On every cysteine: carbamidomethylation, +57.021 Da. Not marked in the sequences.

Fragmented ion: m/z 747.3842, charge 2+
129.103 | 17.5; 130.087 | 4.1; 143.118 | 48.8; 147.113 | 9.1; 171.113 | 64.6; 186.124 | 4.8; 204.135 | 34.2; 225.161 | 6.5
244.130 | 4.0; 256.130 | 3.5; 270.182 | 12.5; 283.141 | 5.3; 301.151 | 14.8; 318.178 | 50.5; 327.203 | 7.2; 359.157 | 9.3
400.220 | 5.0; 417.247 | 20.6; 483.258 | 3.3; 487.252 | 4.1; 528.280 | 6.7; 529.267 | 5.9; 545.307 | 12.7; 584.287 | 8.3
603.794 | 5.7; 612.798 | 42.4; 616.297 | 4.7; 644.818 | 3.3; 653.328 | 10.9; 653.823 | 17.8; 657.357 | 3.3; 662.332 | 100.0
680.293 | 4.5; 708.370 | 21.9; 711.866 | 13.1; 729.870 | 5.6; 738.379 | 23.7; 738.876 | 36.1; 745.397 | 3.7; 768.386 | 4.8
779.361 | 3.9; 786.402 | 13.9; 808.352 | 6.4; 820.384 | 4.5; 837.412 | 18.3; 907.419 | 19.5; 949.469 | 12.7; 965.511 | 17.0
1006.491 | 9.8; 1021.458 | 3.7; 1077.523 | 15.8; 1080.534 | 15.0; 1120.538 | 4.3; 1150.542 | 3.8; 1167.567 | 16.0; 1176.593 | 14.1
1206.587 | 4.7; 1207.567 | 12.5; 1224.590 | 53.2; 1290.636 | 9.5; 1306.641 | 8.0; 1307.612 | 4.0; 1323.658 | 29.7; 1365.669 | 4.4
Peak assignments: 147.113: y1 | 204.135: y2 | 318.178: y3 | 417.247: y4 | 545.307: y5 | 708.370: y6 | 837.412: y7 | 965.511: y8 | 483.258: y8^2 | 1080.534: y9 | 1167.567: y10 | 584.287: y10^2 | 1224.590: y11 | 612.798: y11^2 | 1323.658: y12 | 662.332: y12^2 | 711.866: y13^2 | 171.113: b2 | 270.182: b3 | 327.203: b4 | 529.267: b6 | 657.357: b7 | 786.402: b8 | 949.469: b9 | 1077.523: b10 | 1176.593: b11 | 1290.636: b12 | 129.103: y1-H2O | 130.087: y1-NH3 | 186.124: y2-H2O | 301.151: y3-NH3 | 400.220: y4-NH3 | 528.280: y5-NH3 | 820.384: y7-NH3 | 1150.542: y10-NH3 | 1206.587: y11-H2O | 1207.567: y11-NH3 | 603.794: y11-H2O^2 | 1306.641: y12-NH3 | 653.328: y12-H2O^2 | 653.823: y12-NH3^2 | 768.386: b8-H2O | 143.118: a2 | 738.379: precursor-H2O^2 | 738.876: precursor-NH3^2 | 244.130: internal DK | 359.157: internal VGSD
Sequence: AVVGSDKEYQVNGK, 99%
Modified residues: none | Formula: C64H104N18O23 | Calculated mass: 1492.7522 Da | Error: +1.1 ppm | Protein: Neuronal-specific septin-3 (SEPTIN3, Q9UH03) | Position in protein: 262-275 | Order not shown by the fragments: none

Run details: The biological source of the sample is Homo sapiens. MS/MS fragmentation: HCD.